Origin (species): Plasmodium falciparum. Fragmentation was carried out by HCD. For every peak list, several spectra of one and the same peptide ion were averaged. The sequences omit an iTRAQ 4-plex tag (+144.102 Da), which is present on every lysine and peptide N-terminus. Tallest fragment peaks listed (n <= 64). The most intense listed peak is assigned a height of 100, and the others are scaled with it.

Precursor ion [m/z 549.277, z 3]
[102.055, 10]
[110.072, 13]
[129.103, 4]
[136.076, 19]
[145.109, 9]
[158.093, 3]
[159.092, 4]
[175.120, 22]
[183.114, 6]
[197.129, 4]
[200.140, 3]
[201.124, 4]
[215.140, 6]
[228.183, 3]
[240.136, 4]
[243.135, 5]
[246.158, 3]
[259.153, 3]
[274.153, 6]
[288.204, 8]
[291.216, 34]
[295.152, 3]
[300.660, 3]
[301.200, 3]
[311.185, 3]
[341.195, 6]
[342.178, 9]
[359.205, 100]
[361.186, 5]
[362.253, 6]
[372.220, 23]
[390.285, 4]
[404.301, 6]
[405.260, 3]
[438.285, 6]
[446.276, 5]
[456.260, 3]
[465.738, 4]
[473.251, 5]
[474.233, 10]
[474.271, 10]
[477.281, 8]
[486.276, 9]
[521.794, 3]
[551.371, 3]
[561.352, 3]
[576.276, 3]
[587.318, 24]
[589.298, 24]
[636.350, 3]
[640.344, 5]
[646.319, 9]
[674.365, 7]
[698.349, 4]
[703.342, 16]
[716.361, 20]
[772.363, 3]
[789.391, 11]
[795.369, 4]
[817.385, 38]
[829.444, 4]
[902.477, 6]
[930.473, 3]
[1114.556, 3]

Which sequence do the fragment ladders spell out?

Precursor record: m/z 549.277 | charge 3+ | neutral mass 1644.809 Da.

Take water plus a proton (19.018) as the start and read the y series from the C-terminus:
y1 175.120: +156.102 = R
y3 359.205: +184.085 = possibly P + S
y4 474.233: +115.028 = D
y5 587.318: +113.085 = L/I
y6 716.361: +129.043 = E
y7 829.444: +113.083 = L/I
MH+ - last y ion: 816.37 = a gap, left open

b series, read from the N-terminus, starting from a proton (1.007):
b1 274.153: +273.146 = E with the terminal +144.10
b2 361.186: +87.033 = S
b3 474.271: +113.085 = L/I
b4 589.298: +115.027 = D
b5 646.319: +57.021 = G
b6 703.342: +57.023 = G
b7 817.385: +114.043 = N
b8 930.473: +113.088 = L/I

Partial sequence: ESLDGGNLELD<184.085>R. I and L are not distinguished.

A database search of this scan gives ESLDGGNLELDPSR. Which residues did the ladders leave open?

184.085 Da is PS, whose residues add up to 184.085.
The peptide's calculated mass is 1644.808 Da.

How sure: near certain
Marked peaks: {"imm. E": 102.06, "intact tag": 145.11, "y1-NH3+": 158.09, "y1+": 175.12, "SL-H2O internal": 183.11, "SL internal": 201.12, "LE-CO internal": 215.14, "LE internal": 243.14, "a1+": 246.16, "b1+": 274.15, "y3-H2O+": 341.20, "y3-NH3+": 342.18, "y3+": 359.21, "b2+": 361.19, "a3+": 446.28, "b3-H2O+": 456.26, "y4+": 474.23, "b3+": 474.27, "y5+": 587.32, "b4+": 589.30, "b5+": 646.32, "y6-H2O+": 698.35, "b6+": 703.34, "y6+": 716.36, "a7+": 789.39, "b7+": 817.39, "y7+": 829.44, "a8+": 902.48, "b8+": 930.47}